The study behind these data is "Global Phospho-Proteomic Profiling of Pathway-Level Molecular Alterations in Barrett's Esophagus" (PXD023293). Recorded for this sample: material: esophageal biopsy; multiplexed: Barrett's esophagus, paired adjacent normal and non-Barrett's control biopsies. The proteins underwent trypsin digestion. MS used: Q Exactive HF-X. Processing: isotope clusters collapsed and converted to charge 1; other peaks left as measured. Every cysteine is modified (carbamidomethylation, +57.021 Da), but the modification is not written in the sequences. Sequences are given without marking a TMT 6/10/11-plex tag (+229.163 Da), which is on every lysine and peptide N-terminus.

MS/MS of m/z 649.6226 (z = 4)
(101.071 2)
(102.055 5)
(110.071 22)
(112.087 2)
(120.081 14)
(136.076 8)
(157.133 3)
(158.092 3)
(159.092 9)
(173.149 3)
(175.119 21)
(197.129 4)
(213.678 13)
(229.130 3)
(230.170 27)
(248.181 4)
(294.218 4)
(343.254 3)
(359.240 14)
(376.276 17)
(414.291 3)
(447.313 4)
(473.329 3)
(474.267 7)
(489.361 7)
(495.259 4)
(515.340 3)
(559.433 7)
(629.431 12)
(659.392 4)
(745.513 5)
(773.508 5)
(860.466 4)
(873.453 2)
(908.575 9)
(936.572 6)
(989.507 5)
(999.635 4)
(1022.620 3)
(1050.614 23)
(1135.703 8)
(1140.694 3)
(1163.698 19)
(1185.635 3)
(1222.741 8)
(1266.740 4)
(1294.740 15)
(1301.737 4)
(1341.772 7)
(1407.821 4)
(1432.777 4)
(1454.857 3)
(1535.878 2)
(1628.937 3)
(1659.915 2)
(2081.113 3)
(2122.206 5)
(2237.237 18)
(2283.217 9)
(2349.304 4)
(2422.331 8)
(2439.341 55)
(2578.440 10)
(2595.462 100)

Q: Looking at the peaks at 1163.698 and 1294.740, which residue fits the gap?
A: The match is methionine (M): gap 131.042, residue mass 131.040.

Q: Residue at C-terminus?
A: Arginine (R).

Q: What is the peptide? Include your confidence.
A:
1) KWYNLMIQNKDDLAR (confident, 99%)

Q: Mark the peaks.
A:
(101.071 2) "imm Q"
(102.055 5) "?"
(110.071 22) "?"
(112.087 2) "imm R-NH3"
(120.081 14) "?"
(136.076 8) "imm Y"
(157.133 3) "?"
(158.092 3) "y1-NH3"
(159.092 9) "imm W"
(173.149 3) "?"
(175.119 21) "y1"
(197.129 4) "?"
(213.678 13) "?"
(229.130 3) "y2-NH3"
(230.170 27) "tag ion"
(248.181 4) "?"
(294.218 4) "b1^2"
(343.254 3) "?"
(359.240 14) "y3"
(376.276 17) "?"
(414.291 3) "?"
(447.313 4) "?"
(473.329 3) "?"
(474.267 7) "y4"
(489.361 7) "?"
(495.259 4) "?"
(515.340 3) "?"
(559.433 7) "a1"
(629.431 12) "?"
(659.392 4) "?"
(745.513 5) "a2"
(773.508 5) "b2"
(860.466 4) "?"
(873.453 2) "?"
(908.575 9) "a3"
(936.572 6) "b3"
(989.507 5) "?"
(999.635 4) "?"
(1022.620 3) "a4"
(1050.614 23) "b4"
(1135.703 8) "a5"
(1140.694 3) "?"
(1163.698 19) "b5"
(1185.635 3) "?"
(1222.741 8) "?"
(1266.740 4) "a6"
(1294.740 15) "b6"
(1301.737 4) "y9"
(1341.772 7) "?"
(1407.821 4) "b7"
(1432.777 4) "y10"
(1454.857 3) "?"
(1535.878 2) "b8"
(1628.937 3) "?"
(1659.915 2) "y12"
(2081.113 3) "?"
(2122.206 5) "b11"
(2237.237 18) "b12"
(2283.217 9) "?"
(2349.304 4) "?"
(2422.331 8) "?"
(2439.341 55) "?"
(2578.440 10) "?"
(2595.462 100) "p"

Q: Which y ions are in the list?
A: y1, y3, y4, y9, y10 and y12.

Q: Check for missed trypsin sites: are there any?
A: Total missed: 2 (after K1 and K10).